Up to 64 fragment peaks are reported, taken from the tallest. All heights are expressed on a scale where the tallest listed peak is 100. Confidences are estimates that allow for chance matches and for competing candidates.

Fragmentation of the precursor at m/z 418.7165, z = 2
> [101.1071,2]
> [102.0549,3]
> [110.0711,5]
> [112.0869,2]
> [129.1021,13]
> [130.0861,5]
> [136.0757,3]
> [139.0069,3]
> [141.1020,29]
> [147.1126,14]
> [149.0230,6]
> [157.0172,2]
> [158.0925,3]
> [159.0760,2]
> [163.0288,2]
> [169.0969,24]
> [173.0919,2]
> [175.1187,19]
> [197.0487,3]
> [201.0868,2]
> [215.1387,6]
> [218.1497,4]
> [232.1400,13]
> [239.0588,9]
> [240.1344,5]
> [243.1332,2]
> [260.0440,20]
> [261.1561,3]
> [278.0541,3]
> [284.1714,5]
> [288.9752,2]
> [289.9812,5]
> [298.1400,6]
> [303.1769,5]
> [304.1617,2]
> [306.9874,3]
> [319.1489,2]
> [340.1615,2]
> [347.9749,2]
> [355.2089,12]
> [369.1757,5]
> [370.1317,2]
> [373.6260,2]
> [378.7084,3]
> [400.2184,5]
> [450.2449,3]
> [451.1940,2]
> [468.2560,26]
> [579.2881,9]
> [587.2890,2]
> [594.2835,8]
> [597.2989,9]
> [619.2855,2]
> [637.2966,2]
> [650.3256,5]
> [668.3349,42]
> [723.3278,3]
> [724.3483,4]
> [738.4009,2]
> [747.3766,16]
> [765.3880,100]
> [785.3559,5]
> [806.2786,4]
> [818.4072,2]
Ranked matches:
1. APAEPSHK (confidence 99%)
Modifications: none
Molecular formula: C36H57N11O12
Cleavages seen: 6 of 7
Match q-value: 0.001
Order not shown by the fragments: P5-S6
Interpreted peaks: y1 = 147.1126 | y2 = 284.1714 | y4 = 468.2560 | y5 = 597.2989 | y6 = 668.3349 | y7 = 765.3880 | b2 = 169.0969 | b3 = 240.1344 | b4 = 369.1757 | y1-18 = 129.1021 | y1-17 = 130.0861 | y4-18 = 450.2449 | y5-18 = 579.2881 | y6-18 = 650.3256 | y7-18 = 747.3766 | a2 = 141.1020 | int. AE-28 = 173.0919 | int. AE = 201.0868 | int. PAE = 298.1400 | int. EPSH = 451.1940 | int. PAEPSH = 619.2855 | imm(K) = 101.1071 | imm(E) = 102.0549 | imm(H) = 110.0711

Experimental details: Species: Nicotiana benthamiana. Sample conditions: material: leaf nuclear fractions and isolated Cajal bodies; extract: fluorescence-activated sorted nuclei and particles, crosslink reversed; method: label-free, Orbitrap Exploris 480, top20 HCD; pooled peak list. Protease: trypsin. Fragment m/z values are singly charged equivalents where a charge could be assigned, and as recorded otherwise.